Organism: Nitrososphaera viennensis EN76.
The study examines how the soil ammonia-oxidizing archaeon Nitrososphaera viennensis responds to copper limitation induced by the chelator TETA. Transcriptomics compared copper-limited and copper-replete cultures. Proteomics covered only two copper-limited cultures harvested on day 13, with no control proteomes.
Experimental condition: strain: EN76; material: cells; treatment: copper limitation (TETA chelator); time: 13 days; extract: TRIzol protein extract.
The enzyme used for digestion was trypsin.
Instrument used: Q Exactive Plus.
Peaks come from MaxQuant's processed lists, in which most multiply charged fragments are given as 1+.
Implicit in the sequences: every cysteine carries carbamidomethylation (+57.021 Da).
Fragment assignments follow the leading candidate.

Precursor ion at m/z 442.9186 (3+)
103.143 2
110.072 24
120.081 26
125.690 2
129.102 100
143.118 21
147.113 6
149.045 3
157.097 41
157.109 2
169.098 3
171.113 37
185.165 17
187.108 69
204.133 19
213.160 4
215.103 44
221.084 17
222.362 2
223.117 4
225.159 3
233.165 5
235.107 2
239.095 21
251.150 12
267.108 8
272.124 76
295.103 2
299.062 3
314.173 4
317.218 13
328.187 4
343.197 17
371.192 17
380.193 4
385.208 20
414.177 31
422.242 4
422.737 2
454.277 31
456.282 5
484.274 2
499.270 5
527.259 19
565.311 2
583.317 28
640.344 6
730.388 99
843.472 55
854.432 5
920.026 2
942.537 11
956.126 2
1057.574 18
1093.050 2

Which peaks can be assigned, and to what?
147.113 is y1; 204.133 is y2; 317.218 is y3; 454.277 is y4; 583.317 is y5; 730.388 is y6; 843.472 is y7; 422.242 is y7²⁺; 942.537 is y8; 1057.574 is y9; 171.113 is b2; 385.208 is b4; 484.274 is b5; 129.102 is y1-H2O; 187.108 is y2-NH3; 565.311 is y5-H2O; 143.118 is a2; 456.282 is a5; 157.097 is internal-GV; 185.165 is internal-VI-CO; 213.160 is internal-VI; 215.103 is internal-VD; 251.150 is internal-HI; 267.108 is internal-EH; 272.124 is internal-GVD; 314.173 is internal-VDV; 328.187 is internal-DVI; 371.192 is internal-GVDV; 380.193 is internal-EHI; 414.177 is internal-FEH; 527.259 is internal-IFEH; 110.072 is immonium H; 120.081 is immonium F

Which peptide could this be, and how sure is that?
LGVDVIFEHIGK (99%)

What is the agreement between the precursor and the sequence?
Calculated m/z: 442.9187; error: -0.3 ppm.